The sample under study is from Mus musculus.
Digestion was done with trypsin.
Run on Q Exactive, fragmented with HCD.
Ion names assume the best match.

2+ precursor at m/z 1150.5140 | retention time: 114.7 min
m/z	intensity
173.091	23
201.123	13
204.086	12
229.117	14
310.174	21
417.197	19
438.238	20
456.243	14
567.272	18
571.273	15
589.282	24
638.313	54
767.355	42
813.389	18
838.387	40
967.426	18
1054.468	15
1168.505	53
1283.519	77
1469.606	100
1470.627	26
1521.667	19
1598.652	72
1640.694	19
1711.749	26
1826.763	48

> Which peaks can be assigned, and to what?
310.174 [y2], 567.272 [y4], 638.313 [y5], 767.355 [y6], 838.387 [y7], 967.426 [y8], 1054.468 [y9], 1168.505 [y10], 1283.519 [y11], 1469.606 [y12], 1598.652 [y13], 1711.749 [y14], 1826.763 [y15], 173.091 [b2], 589.282 [b6], 456.243 [b5-H2O], 571.273 [b6-H2O], 813.389 [b8-H2O], 201.123 [int. SL], 229.117 [int. LD], 417.197 [int. TSLD]

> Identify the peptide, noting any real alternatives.
TATSLDLEWDNSEAEAQEYK (confidence 99%)

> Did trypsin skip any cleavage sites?
The peptide contains none.